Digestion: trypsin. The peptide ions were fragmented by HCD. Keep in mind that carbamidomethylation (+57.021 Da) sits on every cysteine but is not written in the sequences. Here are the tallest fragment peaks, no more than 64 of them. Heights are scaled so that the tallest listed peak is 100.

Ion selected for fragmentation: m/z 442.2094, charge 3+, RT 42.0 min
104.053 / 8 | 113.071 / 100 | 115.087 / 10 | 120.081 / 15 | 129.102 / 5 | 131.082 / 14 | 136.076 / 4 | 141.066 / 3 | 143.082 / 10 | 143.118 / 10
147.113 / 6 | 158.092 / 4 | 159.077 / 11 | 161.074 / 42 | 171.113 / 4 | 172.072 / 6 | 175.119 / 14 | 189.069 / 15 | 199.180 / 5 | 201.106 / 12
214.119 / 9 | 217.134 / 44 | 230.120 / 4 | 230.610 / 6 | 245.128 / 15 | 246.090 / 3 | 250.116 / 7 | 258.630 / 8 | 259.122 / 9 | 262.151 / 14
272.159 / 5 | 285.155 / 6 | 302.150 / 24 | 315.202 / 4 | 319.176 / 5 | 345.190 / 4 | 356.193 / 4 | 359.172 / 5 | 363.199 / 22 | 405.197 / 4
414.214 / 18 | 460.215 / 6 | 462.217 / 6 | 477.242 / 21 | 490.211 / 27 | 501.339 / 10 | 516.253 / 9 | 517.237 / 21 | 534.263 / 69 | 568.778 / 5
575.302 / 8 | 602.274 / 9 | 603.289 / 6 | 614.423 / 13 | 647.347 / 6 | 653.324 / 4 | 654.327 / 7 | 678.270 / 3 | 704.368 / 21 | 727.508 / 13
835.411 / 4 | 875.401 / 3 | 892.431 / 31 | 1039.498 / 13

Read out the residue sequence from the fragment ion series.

Precursor at m/z 442.2094 and 3+, hence neutral mass 1323.606 Da.

The y-ion series, read from the C-terminus, with a start of 19.018 (water plus a proton):
y1 175.119: +156.101 = R
y2 262.151: +87.032 = S
y3 363.199: +101.048 = T
y4 477.242: +114.043 = N
y5 534.263: +57.021 = G
y6 647.347: +113.084 = L/I
y7 704.368: +57.021 = G
y8 835.411: +131.043 = M
y9 892.431: +57.020 = G
y10 1039.498: +147.067 = F
MH+ - last y ion: 285.12 = a gap of unknown composition

b series, reading in from the N-terminus, initial value a proton (1.007):
b2 189.069: +188.062 = a gap consistent with G + M, or S + T
b? 490.211: +301.142 = a gap of unknown composition
b? 678.270: +188.059 = a gap consistent with G + M

Joining the ladders at b 189.069 and y 1039.498: 97.05 = P

From these steps alone: [188.062 Da]PFGMGLGNTSR. L is written for L/I.

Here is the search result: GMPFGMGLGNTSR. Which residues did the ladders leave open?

- GM: calculated 188.062, observed 188.062
Calculated mass 1323.606 Da; observed 1323.606 Da.

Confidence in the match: 0.99
Fragment assignments:
- immonium M, 104.053
- immonium F, 120.081
- internal GL-CO, 143.118
- y1-NH3, 158.092
- a2, 161.074
- internal GL, 171.113
- internal GN, 172.072
- y1, 175.119
- b2, 189.069
- internal PF-CO, 217.134
- y4-H2O++, 230.120
- y4-NH3++, 230.610
- internal PF, 245.128
- internal GMG, 246.090
- y5-H2O++, 258.630
- y5-NH3++, 259.122
- y2, 262.151
- internal LGN, 285.155
- internal PFG, 302.150
- y3-H2O, 345.190
- internal GMGL, 359.172
- y3, 363.199
- y4-NH3, 460.215
- a5, 462.217
- y4, 477.242
- b5, 490.211
- y5-H2O, 516.253
- y5-NH3, 517.237
- y5, 534.263
- y11++, 568.778
- y6, 647.347
- b7, 678.270
- y7, 704.368
- y8, 835.411
- y9-NH3, 875.401
- y9, 892.431
- y10, 1039.498